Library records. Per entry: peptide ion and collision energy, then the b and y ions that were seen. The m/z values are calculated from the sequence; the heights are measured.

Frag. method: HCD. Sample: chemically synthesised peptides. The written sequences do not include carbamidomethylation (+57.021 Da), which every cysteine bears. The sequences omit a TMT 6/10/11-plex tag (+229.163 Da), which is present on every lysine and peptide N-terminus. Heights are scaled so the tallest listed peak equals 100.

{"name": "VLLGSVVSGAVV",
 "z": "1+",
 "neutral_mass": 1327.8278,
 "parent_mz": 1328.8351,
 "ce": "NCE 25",
 "peak_mz": [329.239, 442.323, 555.407, 612.428, 699.460, 798.529, 887.520, 897.597, 984.629, 1000.604, 1041.651, 1112.688, 1211.756],
 "relInt": [9, 13, 28, 9, 17, 52, 3, 88, 43, 3, 19, 83, 100],
 "label": ["b1", "b2", "b3", "b4", "b5", "b6", "y10", "b7", "b8", "y11", "b9", "b10", "b11"]}

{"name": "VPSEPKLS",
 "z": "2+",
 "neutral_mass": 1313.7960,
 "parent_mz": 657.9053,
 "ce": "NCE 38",
 "peak_mz": [329.239, 426.291, 493.790, 548.842, 605.384, 642.366, 673.445, 802.487, 889.519, 986.572],
 "relInt": [95, 3, 4, 10, 8, 14, 52, 4, 7, 100],
 "label": ["b1", "b2", "y7++", "b6++", "b7++", "b4", "y4", "y5", "y6", "y7"]}

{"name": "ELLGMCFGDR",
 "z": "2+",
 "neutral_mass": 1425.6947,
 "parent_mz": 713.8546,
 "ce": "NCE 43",
 "peak_mz": [175.119, 290.146, 347.167, 359.213, 472.297, 478.210, 494.236, 585.381, 642.402, 654.266, 773.443, 933.474, 955.412, 1068.496],
 "relInt": [100, 4, 9, 90, 51, 4, 10, 29, 54, 4, 21, 6, 8, 12],
 "label": ["y1", "y2", "y3", "b1", "b2", "y8++", "y4", "b3", "b4", "y5", "b5", "b6", "y8", "y9"]}

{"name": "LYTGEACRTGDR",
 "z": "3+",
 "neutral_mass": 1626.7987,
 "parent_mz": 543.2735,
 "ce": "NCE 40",
 "peak_mz": [175.119, 290.146, 302.662, 343.254, 347.167, 382.677, 418.196, 448.215, 482.717, 506.318, 511.228, 561.751, 590.803, 607.365, 643.283, 664.387, 727.351, 793.429, 864.466, 1021.448, 1024.497, 1122.496],
 "relInt": [100, 2, 4, 39, 14, 3, 34, 32, 2, 31, 6, 9, 4, 21, 24, 39, 31, 40, 11, 1, 4, 1],
 "label": ["y1", "y2", "y5++", "b1", "y3", "y6++", "y7++", "y4", "y8++", "b2", "y9++", "y10++", "b8++", "b3", "y11++", "b4", "b11++", "b5", "b6", "y9", "b7", "y10"]}

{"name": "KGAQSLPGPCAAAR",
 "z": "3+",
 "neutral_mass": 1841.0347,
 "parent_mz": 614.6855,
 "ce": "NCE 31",
 "peak_mz": [175.119, 294.218, 322.728, 323.160, 351.671, 358.247, 388.230, 400.198, 422.276, 465.792, 522.334, 548.261, 570.861, 599.371, 645.314, 702.335, 715.487, 727.913, 763.432, 798.950, 799.388, 834.469, 912.472, 930.577, 999.504, 1043.661, 1127.563, 1255.621],
 "relInt": [10, 2, 2, 6, 1, 7, 1, 37, 19, 57, 100, 1, 2, 14, 7, 11, 2, 4, 5, 7, 96, 6, 5, 7, 9, 16, 3, 2],
 "label": ["y1", "b1++", "b2++", "y6++", "y7++", "b3++", "y4", "y8++", "b4++", "b5++", "b6++", "y5", "b7++", "b8++", "y6", "y7", "b3", "b10++", "b11++", "b12++", "y8", "b13++", "y9", "b5", "y10", "b6", "y11", "y13"]}